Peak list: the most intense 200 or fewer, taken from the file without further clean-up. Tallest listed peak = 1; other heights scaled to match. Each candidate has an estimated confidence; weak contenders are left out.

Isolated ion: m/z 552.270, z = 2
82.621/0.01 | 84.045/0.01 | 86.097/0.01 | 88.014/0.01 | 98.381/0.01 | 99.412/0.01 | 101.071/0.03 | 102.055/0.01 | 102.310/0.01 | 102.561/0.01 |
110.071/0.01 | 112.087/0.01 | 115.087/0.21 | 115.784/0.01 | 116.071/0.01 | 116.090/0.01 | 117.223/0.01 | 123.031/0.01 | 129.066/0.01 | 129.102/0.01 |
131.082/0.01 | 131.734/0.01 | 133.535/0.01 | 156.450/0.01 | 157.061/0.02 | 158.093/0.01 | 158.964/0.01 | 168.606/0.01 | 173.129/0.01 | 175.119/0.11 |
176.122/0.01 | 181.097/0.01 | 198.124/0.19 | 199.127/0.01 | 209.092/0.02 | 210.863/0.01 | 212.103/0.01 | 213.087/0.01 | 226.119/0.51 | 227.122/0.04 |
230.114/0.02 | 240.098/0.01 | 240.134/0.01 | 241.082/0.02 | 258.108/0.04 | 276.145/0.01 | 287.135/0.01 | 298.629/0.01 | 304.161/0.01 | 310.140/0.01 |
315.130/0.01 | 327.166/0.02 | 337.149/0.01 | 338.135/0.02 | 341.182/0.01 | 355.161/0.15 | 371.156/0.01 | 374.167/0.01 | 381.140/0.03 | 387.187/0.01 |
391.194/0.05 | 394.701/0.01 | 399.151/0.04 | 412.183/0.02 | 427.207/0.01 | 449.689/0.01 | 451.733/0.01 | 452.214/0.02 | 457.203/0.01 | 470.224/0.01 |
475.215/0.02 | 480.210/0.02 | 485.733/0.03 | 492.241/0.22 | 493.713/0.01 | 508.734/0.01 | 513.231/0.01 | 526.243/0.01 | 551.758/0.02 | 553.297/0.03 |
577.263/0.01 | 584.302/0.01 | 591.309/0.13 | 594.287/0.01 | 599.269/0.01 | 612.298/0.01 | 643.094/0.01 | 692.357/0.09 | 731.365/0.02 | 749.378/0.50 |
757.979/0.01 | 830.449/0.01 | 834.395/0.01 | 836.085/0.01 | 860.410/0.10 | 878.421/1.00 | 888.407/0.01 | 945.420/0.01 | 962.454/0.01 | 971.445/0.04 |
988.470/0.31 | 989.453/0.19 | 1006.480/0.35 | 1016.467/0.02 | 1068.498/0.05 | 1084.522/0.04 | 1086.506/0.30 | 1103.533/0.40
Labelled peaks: [(175.119, "y1"), (304.161, "y2"), (391.194, "y3"), (492.241, "y4"), (591.309, "y5"), (692.357, "y6"), (749.378, "y7"), (878.421, "y8"), (1006.480, "y9"), (226.119, "b2"), (355.161, "b3"), (412.183, "b4"), (513.231, "b5"), (612.298, "b6"), (158.093, "y1-NH3"), (287.135, "y2-NH3"), (374.167, "y3-NH3"), (475.215, "y4-NH3"), (731.365, "y7-H2O"), (860.410, "y8-H2O"), (988.470, "y9-H2O"), (989.453, "y9-NH3"), (209.092, "b2-NH3"), (337.149, "b3-H2O"), (338.135, "b3-NH3"), (594.287, "b6-H2O"), (198.124, "a2"), (327.166, "a3"), (584.302, "a6"), (1103.533, "prec"), (230.114, "QE-CO internal"), (240.098, "QE-H2O internal"), (258.108, "QE internal"), (315.130, "QEG internal"), (387.187, "EGTV internal"), (84.045, "imm(E-H2O)"), (101.071, "imm(Q)"), (102.055, "imm(E)"), (112.087, "imm(R-NH3)"), (176.122, "y1 isotope"), (199.127, "a2 isotope"), (227.122, "b2 isotope")]
ID: PQEGTVTSER
Confidence: near certain, 99%
Mods: none
Theoretical neutral mass: 1102.5255 Da
Explained intensity: 80%
Backbone bonds with an ion: 9 of 9
Source protein: Putative Surface associated S-layer protein (NCAV_0187, A0A2K5AP30)
Location: 418-427
Taxon: Candidatus Nitrosocaldus
Peptide ends: one end was not made by the enzyme

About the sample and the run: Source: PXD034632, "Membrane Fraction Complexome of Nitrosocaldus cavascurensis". The specimen is from Candidatus Nitrosocaldus cavascurensis. Recorded for this sample: material: cell membrane fraction; medium: freshwater medium with 1 mM ammonium chloride and 1 mM pyruvate; setting: bioreactor batch culture at 68 °C, pH 7.0; extract: n-dodecyl-beta-D-maltoside solubilized membrane proteins, blue-native PAGE gel bands. Peptides were produced with trypsin as the protease. Data acquired on Q Exactive HF. Fragment m/z values are singly charged equivalents where a charge could be assigned, and as recorded otherwise.